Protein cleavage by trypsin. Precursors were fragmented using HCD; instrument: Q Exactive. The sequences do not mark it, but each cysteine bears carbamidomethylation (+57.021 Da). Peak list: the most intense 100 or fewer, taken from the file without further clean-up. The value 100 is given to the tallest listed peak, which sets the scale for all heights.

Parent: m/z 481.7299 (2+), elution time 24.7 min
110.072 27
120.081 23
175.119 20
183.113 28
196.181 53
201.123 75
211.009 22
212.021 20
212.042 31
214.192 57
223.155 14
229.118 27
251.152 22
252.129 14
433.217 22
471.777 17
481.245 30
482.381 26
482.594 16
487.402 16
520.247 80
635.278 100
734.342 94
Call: EVVDSSGNR [confident]
Chemical formula: C37H63N13O17
Explained intensity: 50%
Backbone bonds with an ion: 5 of 8
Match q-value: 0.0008
Order taken from the database: E1-V2, S6-N8
What each peak is:
- y6, 635.278
- y7, 734.342
- y5, 520.247
- a2, 201.123
- b2, 229.118
- y4, 433.217
- y1, 175.119